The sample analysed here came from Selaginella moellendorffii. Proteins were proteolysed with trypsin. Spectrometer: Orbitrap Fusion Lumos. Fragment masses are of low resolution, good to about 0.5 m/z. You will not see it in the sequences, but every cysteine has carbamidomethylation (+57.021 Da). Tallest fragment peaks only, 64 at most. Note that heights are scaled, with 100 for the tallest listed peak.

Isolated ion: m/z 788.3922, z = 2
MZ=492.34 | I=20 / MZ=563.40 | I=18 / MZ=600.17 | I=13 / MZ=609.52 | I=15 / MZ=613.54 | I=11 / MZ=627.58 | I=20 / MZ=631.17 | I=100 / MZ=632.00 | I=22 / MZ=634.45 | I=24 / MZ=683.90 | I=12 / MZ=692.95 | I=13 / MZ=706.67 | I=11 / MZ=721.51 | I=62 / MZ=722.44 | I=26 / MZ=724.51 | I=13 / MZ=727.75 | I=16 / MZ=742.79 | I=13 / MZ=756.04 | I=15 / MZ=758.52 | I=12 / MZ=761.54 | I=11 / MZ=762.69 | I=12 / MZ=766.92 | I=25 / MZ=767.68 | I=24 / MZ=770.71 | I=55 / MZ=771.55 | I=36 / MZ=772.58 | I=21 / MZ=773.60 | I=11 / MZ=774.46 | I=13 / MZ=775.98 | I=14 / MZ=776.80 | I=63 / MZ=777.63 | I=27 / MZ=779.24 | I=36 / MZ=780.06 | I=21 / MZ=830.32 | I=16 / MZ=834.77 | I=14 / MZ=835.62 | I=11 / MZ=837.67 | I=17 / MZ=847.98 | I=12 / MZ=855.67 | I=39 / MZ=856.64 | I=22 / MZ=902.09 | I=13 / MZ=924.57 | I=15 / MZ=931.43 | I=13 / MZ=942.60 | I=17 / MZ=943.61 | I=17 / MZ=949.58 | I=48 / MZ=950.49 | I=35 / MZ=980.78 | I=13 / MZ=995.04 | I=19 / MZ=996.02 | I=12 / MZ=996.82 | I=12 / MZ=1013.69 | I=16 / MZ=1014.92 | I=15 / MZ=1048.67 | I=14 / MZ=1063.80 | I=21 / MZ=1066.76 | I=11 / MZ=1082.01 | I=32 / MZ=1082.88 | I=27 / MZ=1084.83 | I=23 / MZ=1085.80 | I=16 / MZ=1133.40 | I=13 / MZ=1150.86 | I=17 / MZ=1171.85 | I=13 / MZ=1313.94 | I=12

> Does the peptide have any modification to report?
No reportable modification.

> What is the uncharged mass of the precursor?
1574.770 Da, which is the difference m/z − 1.00728 multiplied by 2.

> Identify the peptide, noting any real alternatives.
VLDLSVDLSAASAADE
Probability: 0.99

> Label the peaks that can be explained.
721.51 y8; 949.58 y10; 855.67 b8; 779.24 precursor-H2O^2; 950.49 y10+i; 722.44 y8+i; 634.45 y7; 1084.83 b11; 856.64 b8+i; 492.34 y5; 627.58 b6; 563.40 y6; 942.60 b9; 837.67 b8-H2O; 1013.69 b10; 1085.80 b11+i; 609.52 b6-H2O; 924.57 b9-H2O; 1048.67 y11; 1171.85 b12; 724.51 b7-H2O; 1313.94 b14; 1066.76 b11-H2O

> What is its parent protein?
Guanosine nucleotide diphosphate dissociation inhibitor (SELMODRAFT_271917, D8SVI5), residues 429 to 444 (shared; other genes: 1).

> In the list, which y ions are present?
y5, y6, y7, y8, y10 and y11.